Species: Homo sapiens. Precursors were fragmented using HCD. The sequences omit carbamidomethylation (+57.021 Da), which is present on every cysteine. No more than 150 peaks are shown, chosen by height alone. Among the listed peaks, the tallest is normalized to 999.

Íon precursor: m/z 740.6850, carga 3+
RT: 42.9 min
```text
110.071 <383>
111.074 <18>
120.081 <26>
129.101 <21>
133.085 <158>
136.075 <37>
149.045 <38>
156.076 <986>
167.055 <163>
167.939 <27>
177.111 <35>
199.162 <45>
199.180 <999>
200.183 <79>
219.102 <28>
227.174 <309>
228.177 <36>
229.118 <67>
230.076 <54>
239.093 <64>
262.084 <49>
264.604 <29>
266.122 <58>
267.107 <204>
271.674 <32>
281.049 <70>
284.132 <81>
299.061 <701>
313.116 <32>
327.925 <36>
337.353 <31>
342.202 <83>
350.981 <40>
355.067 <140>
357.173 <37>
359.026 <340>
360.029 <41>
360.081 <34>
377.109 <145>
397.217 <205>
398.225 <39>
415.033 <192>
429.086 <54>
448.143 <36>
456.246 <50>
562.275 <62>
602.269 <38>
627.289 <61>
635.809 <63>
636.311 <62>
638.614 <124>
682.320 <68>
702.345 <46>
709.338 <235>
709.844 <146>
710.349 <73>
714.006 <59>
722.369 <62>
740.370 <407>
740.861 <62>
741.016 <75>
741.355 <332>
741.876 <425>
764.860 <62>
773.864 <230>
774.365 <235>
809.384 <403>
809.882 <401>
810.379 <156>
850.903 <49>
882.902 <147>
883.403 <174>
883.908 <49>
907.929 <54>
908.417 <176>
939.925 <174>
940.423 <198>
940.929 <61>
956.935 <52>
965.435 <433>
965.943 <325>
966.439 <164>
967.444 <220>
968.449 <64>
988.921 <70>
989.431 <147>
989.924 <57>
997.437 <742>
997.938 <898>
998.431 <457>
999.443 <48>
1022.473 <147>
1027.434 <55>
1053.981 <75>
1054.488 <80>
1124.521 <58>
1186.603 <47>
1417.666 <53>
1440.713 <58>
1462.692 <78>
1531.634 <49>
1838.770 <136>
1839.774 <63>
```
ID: LLDNM[Oxidation]AEFFRPTEQDLQH
Certainty: 0.99
Molecular formula: C97H146N26O32S
Error: +0.7 ppm
Share of listed intensity explained: 65%
Species: Homo sapiens
Precursor neutral mass: 2219.033 Da
Order not shown by the fragments: P11-D15
Assignments: H immonium = 110.071; H immonium 13C = 111.074; F immonium = 120.081; y1 = 156.076; a2 = 199.180; a2 13C = 200.183; b2 = 227.174; b2 13C = 228.177; int(LD) = 229.118; int(DN) = 230.076; int(NM[Oxidation]) = 262.084; y2-H2O = 266.122; y2-NH3 = 267.107; y2 = 284.132; b3 = 342.202; int(QDL) = 357.173; int(DNM[Oxidation]) = 377.109; y3 = 397.217; b4 = 456.246; y9++ = 562.275; y10-NH3++ = 627.289; y10++ = 635.809; y10++ 13C = 636.311; y11++ = 709.338; y11++ 13C = 709.844; y11++ 13C2 = 710.349; y12-H2O++ = 764.860; y12++ = 773.864; y12++ 13C = 774.365; y13++ = 809.384; y13++ 13C = 809.882; y13++ 13C2 = 810.379; y14-CH4SO++ = 850.903; y14++ = 882.902; y14++ 13C = 883.403; y14++ 13C2 = 883.908; y15-CH4SO++ = 907.929; y15++ = 939.925; y15++ 13C = 940.423; y15++ 13C2 = 940.929; y16-CH4SO++ = 965.435; y16-CH4SO++ 13C = 965.943; y16-CH4SO++ 13C2 = 966.439; y8 = 967.444; y8 13C = 968.449; y16-NH3++ = 988.921; y16-NH3++ 13C = 989.431; y16-NH3++ 13C2 = 989.924; y16++ = 997.437; y16++ 13C = 997.938; y17++ = 1053.981; y17++ 13C = 1054.488; y11 = 1417.666